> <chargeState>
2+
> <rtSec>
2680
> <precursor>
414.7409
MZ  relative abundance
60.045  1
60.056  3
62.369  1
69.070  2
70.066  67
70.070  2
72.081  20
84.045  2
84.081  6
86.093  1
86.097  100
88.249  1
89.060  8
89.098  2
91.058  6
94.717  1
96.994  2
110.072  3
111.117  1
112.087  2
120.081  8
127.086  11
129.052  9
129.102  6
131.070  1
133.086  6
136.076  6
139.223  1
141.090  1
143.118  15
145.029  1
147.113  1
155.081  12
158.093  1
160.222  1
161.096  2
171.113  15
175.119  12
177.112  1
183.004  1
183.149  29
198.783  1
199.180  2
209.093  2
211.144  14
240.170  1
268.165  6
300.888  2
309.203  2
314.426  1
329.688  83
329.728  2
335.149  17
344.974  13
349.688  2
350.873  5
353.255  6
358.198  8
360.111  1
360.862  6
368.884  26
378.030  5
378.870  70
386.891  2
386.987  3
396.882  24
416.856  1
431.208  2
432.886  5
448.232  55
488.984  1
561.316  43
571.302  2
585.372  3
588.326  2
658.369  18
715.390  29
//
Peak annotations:
  86.097 immonium L/I
  329.688 y5++
  70.066 immonium P
  448.232 y3
  561.316 y4
  183.149 internal PL-CO
  715.390 y6
  658.369 y5
  335.149 y2
  171.113 b2
  143.118 a2
  211.144 internal PL
  155.081 internal GP
  175.119 y1
  127.086 internal GP-CO
  358.198 y6++
  268.165 b3
  112.087 immonium R-NH3
  349.688 y6-NH3++
  431.208 y3-NH3
  240.170 a3
  158.093 y1-NH3
Sequences that fit: {"LGPLLC(+57.02)R": 0.99}
PTMs: carbamidomethylation on C6 | Formula: C36H65N11O9S | Calculated mass: 827.4687 Da | Share of listed intensity explained: 65% | Bonds covered: 6 of 6 | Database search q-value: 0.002 | Protein match: Contactin-associated protein-like 4 (Cntnap4, Q99P47) | Organism: Mus musculus | Residues whose order the peaks leave open: none

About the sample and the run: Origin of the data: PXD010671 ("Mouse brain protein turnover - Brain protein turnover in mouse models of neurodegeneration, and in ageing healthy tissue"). Sample origin: Mus musculus. The proteins had been digested by trypsin. Instrument: Q Exactive; fragmentation: HCD.